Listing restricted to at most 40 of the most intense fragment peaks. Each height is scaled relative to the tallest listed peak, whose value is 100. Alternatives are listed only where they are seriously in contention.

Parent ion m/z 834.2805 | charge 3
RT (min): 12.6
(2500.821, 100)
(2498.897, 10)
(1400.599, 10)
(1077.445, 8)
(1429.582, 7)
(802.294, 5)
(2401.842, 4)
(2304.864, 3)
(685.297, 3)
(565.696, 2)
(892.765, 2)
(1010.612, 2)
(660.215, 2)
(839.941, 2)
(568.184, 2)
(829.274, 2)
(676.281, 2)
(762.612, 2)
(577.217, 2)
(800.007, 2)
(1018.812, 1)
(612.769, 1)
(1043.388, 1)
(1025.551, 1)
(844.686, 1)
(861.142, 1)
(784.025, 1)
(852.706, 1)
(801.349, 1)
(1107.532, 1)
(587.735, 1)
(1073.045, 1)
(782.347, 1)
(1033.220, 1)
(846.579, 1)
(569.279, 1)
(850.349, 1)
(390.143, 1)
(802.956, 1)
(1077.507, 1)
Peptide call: GFEEEHKDSDDDS(+79.97)S(+79.97)DDEQEK [unlikely] / GFEEEHKDS(+79.97)DDDS(+79.97)SDDEQEK [unlikely]
Too few site-determining ions to place the modification firmly.
Precursor neutral mass: 2499.820 Da
Peaks accounted for (first sequence):
587.74  b10^2
2500.82  prec

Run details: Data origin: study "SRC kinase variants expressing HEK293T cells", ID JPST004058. Sample origin: Homo sapiens. Sample conditions: strain: HEK293T; material: cell lysate; extract: TiO2 phosphopeptide enrichment. The proteins were cleaved with trypsin.